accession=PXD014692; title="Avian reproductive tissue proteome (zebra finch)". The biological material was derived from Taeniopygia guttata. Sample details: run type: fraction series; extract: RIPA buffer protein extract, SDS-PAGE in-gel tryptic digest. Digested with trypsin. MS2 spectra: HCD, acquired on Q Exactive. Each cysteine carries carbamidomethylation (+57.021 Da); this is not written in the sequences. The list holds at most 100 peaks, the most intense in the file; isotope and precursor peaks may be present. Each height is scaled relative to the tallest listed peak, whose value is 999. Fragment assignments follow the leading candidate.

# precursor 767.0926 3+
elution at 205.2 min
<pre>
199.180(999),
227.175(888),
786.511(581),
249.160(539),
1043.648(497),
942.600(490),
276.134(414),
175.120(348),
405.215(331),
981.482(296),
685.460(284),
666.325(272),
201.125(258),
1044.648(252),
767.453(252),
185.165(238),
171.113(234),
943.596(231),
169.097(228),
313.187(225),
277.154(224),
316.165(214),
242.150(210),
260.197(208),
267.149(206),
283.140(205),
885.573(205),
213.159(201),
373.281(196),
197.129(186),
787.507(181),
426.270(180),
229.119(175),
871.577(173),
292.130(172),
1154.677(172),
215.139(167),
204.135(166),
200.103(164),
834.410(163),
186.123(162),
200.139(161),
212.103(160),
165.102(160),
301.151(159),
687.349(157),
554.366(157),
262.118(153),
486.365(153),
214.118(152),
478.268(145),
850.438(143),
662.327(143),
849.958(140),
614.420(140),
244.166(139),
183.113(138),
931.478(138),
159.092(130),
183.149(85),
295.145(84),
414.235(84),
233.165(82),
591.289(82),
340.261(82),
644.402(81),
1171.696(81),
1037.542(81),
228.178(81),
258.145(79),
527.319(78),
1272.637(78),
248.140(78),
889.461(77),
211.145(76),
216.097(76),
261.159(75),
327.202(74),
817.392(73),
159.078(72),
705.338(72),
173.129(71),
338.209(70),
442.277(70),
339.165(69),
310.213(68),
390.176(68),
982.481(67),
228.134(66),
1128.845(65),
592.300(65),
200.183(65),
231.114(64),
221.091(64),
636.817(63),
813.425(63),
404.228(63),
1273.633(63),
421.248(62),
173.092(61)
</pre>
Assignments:
a(2)	249.16
TGV internal	258.15
y(2)	260.20
b(2)	277.15
NPA internal	283.14
TAQ internal	301.15
AQI internal	313.19
PAF internal	316.17
ILL internal	340.26
y(3)	373.28
QFN internal	390.18
b(3)	405.22
TAQI internal	414.24
AQIL internal	426.27
y(4)	486.37
PAFFQ internal	591.29
y(5)	614.42
b(5)	666.33
y(6)	685.46
y(7)	786.51
b(7)-NH3	817.39
b(7)	834.41
y(8)	885.57
y(9)	942.60
y(9) M+1	943.60
b(8)	981.48
b(8) M+1	982.48
y(10)	1043.65
y(10) M+1	1044.65
y(11)-NH3	1154.68
y(11)	1171.70
Sequence: LYQFNPAFFQTGVTAQILLK [90%]
Molecular formula: C111H167N25O28; Theoretical neutral mass: 2298.2412 Da; Matched intensity: 39%; Cleavages seen: 15 of 19; Neutral mass: 2298.256 Da